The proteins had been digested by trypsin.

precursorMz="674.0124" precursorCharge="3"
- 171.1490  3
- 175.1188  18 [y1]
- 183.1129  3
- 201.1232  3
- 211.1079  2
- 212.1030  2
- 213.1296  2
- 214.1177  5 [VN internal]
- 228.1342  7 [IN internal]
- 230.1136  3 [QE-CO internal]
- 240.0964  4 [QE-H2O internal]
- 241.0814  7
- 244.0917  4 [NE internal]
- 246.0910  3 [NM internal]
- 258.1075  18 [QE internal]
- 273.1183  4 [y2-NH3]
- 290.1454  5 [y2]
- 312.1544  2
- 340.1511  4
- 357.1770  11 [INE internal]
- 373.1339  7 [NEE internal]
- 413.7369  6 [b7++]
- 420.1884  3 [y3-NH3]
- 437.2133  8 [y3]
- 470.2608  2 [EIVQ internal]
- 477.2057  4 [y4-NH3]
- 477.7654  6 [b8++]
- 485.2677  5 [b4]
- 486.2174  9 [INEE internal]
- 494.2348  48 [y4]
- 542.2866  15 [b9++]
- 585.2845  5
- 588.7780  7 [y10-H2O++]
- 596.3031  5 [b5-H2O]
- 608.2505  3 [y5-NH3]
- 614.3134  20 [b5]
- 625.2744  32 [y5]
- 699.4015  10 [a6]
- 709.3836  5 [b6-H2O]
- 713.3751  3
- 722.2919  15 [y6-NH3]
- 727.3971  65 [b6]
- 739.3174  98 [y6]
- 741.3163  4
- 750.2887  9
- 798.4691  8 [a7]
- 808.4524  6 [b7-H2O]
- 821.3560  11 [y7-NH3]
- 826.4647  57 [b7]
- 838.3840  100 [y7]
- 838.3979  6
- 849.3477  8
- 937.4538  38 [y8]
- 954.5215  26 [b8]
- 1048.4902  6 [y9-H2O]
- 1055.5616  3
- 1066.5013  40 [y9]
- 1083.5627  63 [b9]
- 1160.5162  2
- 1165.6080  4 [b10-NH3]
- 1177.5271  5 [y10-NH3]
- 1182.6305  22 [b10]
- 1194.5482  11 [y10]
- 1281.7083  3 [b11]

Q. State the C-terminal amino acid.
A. The residue is arginine (R).

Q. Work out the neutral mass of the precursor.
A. Take the m/z, subtract 1.00728, multiply what remains by 3, and you get 2019.015 Da.

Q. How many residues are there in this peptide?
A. 17 amino acid residues.

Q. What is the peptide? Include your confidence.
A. KINEEIVQEVVNMGFDR
ID confidence: very high
Lower-ranked matches: n/a

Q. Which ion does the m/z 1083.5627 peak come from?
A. The ion at m/z 1083.5627 is b9, corresponding to the first 9 residues (KINEEIVQE), charge 1+.

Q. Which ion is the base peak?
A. Identity of m/z 838.3840: y7 - the last 7 residues (VNMGFDR), charge 1+.

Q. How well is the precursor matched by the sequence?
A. The computed m/z is 674.0105; the error is therefore +2.9 ppm.